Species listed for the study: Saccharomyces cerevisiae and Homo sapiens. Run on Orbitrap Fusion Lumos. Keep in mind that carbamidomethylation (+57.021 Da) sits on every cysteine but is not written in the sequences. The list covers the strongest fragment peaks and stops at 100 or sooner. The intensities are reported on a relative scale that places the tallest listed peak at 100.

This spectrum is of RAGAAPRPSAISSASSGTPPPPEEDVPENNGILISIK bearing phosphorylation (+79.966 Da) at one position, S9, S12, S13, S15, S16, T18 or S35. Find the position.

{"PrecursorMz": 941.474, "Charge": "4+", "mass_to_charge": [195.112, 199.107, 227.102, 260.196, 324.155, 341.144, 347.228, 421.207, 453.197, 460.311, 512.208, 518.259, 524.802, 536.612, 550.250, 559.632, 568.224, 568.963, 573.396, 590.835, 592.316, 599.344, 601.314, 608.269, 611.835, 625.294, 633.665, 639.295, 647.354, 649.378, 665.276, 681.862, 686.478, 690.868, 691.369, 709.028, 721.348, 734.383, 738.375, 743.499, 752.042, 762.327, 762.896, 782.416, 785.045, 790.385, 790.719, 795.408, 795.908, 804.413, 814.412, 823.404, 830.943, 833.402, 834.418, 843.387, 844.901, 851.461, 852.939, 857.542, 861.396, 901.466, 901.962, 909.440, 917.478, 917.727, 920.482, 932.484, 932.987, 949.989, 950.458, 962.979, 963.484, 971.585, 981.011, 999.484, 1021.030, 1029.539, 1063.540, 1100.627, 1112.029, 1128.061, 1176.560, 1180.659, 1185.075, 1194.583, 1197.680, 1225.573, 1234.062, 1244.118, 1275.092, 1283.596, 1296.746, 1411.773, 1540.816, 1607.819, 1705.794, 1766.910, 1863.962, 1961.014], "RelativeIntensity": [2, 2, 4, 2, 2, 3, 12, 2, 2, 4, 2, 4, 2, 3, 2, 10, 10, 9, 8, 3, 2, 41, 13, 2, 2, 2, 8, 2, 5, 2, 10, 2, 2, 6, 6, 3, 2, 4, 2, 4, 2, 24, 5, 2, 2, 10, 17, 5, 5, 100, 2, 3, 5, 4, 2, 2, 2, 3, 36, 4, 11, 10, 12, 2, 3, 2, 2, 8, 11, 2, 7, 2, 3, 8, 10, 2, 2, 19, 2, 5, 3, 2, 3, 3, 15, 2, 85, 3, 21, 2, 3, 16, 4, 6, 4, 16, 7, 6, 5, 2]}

Agreement with b16^2 at 734.383 and b17^2 at 762.896 is found for T18 but not for S16. There is a fit between b15^2 at 690.868, b16^2 at 734.383 and b17^2 at 762.896 and T18, and none between b15^2 at 690.868, b16^2 at 734.383 and b17^2 at 762.896 and S15. Looking at b14^2 at 647.354, b15^2 at 690.868 and b17^2 at 762.896, the match is with T18, not with S13. The modification is placed on T18, which gives RAGAAPRPSAISSASSGT[Phospho]PPPPEEDVPENNGILISIK.

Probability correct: 90%
Runners-up: RAGAAPRPSAISSASS[Phospho]GTPPPPEEDVPENNGILISIK, 5%
Interpreted peaks under the best match:
260.196	y2
347.228	y3
460.311	y4
573.396	y5
686.478	y6
743.499	y7
857.542	y8
971.585	y9
1100.627	y10
1197.680	y11
599.344	y11^2
1296.746	y12
1411.773	y13
1540.816	y14
1766.910	y16
1863.962	y17
932.484	y17^2
1961.014	y18
981.011	y18^2
1029.539	y19^2
524.802	b11^2
611.835	b13^2
647.354	b14^2
690.868	b15^2
734.383	b16^2
762.896	b17^2
1705.794	b18
950.458	b20^2
1112.029	b23^2
1234.062	b25^2
1283.596	b26^2
1180.659	y11-NH3
590.835	y11-NH3^2
1021.030	y19-NH3^2
681.862	b15-H2O^2
1607.819	b18-H3PO4
804.413	b18-H3PO4^2
852.939	b19-H3PO4^2
901.466	b20-H3PO4^2
949.989	b21-H3PO4^2
1185.075	b25-H3PO4^2
1275.092	b26-NH3^2
195.112	int PP
199.107	int PE-CO
227.102	int PE
324.155	int PPE
341.144	int PEN
421.207	int PPPE
453.197	int PPEE
512.208	int PENNG
518.259	int PPPPE
550.250	int PPPEE
568.224	int PPEED
625.294	int PENNGI
665.276	int PPPEED
691.369	b15^2 isotope
901.962	b20-H3PO4^2 isotope
932.987	y17^2 isotope